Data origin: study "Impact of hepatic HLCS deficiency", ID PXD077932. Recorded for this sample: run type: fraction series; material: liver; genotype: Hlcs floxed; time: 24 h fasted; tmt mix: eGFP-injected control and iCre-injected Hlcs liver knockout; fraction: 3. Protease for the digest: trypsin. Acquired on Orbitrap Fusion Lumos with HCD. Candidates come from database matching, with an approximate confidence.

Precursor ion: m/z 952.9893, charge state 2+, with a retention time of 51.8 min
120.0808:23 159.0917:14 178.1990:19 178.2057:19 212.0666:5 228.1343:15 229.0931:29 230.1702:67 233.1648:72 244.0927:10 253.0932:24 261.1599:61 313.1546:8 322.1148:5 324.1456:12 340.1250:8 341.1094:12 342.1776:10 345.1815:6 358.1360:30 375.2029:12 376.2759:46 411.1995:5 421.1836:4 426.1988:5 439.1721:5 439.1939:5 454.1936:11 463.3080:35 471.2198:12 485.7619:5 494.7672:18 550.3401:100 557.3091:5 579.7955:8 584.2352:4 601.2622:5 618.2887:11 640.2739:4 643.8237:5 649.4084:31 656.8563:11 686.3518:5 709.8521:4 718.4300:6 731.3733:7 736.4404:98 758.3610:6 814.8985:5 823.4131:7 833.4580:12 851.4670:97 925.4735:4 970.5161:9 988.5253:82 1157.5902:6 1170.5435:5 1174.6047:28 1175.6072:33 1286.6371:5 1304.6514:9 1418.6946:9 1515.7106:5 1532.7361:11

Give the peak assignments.
- 376.28: y1 +K(tmt)
- 463.31: y2 +S
- 550.34: y3 +S
- 649.41: y4 +V
- 736.44: y5 +S
- 851.47: y6 +D
- 988.53: y7 +H
- 494.77: y7²⁺
- 1174.60: y8 +W
- 261.16: b2 +IF
- 731.37: b6
- 718.43: y5-H2O
- 833.46: y6-H2O
- 970.52: y7-H2O
- 485.76: y7-H2O²⁺
- 233.16: a2
- 228.13: internal IN
- 229.09: internal NN
- 244.09: internal NE
- 253.09: internal HD
- 322.11: internal HDS-H2O
- 324.15: internal WH
- 340.13: internal HDS
- 342.18: internal INN
- 358.14: internal NNE
- 375.20: internal FIN
- 439.17: internal WHD
- 439.19: internal HDSV
- 471.22: internal INNE
- 120.08: imm. F
- 159.09: imm. W
- 230.17: cleaved tag
- 1175.61: y8+i

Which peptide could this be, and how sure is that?
IFINNEWHDSVSSK(tmt) [0.99]

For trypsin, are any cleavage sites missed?
There are none.

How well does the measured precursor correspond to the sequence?
Referenced to the computed m/z of 952.9888, the error is +0.5 ppm.

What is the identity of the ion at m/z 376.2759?
The annotation at m/z 376.2759 is y1, which stands for the last residue (K), charge 1+.